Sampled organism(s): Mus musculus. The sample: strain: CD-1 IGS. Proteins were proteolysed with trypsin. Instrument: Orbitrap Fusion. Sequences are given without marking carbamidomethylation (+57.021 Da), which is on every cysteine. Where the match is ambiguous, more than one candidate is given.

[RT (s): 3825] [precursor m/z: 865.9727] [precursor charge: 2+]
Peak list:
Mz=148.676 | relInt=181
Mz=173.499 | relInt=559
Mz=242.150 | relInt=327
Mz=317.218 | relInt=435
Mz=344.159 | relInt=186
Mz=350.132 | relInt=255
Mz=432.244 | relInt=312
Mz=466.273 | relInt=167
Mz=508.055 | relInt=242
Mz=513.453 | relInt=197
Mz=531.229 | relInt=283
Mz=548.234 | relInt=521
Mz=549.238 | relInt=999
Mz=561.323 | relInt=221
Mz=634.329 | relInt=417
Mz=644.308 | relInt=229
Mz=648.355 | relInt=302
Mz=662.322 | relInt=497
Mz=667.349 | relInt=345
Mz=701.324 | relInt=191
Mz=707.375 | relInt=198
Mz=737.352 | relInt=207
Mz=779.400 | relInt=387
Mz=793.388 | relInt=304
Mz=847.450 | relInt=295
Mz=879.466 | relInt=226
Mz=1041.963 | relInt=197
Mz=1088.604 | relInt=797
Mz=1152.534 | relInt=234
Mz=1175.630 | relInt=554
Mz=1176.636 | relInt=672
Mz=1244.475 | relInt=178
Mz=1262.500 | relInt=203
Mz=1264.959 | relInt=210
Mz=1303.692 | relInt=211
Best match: VSLQQSPLVMSSVVEK [very likely, 90%]
Mods: none
Calculated monoisotopic mass: 1729.9284 Da
Precursor mass error: +1.4 ppm
Bonds covered: 6 of 15
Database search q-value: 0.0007
Species: Mus musculus
Residues the ladder does not order: V1-Q4, P7-V9, S12-K16
What each peak is:
m/z 561.323: y5
m/z 648.355: y6
m/z 779.400: y7
m/z 1088.604: y10
m/z 1175.630: y11
m/z 1303.692: y12
m/z 707.375: y13-H2O 2+
m/z 344.159: internal-QQS
m/z 1176.636: y11 M+1